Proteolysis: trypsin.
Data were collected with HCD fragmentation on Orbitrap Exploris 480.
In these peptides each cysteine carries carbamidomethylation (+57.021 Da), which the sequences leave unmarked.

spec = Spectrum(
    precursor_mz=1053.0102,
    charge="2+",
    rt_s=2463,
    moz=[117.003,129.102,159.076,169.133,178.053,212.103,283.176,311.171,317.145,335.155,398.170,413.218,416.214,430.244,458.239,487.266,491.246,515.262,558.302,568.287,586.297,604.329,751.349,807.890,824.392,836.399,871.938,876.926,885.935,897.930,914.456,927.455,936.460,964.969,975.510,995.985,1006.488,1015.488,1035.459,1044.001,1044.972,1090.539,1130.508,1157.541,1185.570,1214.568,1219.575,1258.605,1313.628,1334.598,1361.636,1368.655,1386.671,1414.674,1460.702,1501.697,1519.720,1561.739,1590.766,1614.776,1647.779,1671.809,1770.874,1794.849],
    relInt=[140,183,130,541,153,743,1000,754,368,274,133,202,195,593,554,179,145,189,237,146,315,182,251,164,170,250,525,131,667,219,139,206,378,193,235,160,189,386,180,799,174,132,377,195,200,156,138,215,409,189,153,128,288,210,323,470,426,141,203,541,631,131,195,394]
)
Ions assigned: y2-H2O (159.076); b3 (212.103); a4 (283.176); b4 (311.171); y4-H2O (317.145); y4 (335.155); y5-H2O (416.214); a5 (430.244); b5 (458.239); a6 (487.266); y6 (491.246); b6 (515.262); a7 (558.302); b7-H2O (568.287); b7 (586.297); y7 (604.329); b15^2 (751.349); b16^2 (807.890); y17^2 (824.392); b17^2 (836.399); b18-H2O^2 (876.926); b18^2 (885.935); y18^2 (897.930); b19-H2O^2 (927.455); b19^2 (936.460); b20^2 (964.969); y10 (975.510); y20^2 (995.985); b21-H2O^2 (1006.488); b11 (1015.488); precursor-H2O^2 (1044.001); y11 (1090.539); b12 (1130.508); y12 (1219.575); b13 (1258.605); y13 (1334.598); b14-H2O (1368.655); b14 (1386.671); b15 (1501.697); y15 (1519.720); y16 (1590.766); b16 (1614.776); y17 (1647.779); b17 (1671.809); b18 (1770.874); y18 (1794.849)
Best candidate: GGPVFGAGKDEDKQDLGVTGTG
Match confidence: 99%
Competing matches: nothing close
Mods: none; Bond coverage: 18 of 21; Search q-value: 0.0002; Source protein: Seed maturation protein PM41 (PM41, Q9SWB2); Residues: 57-78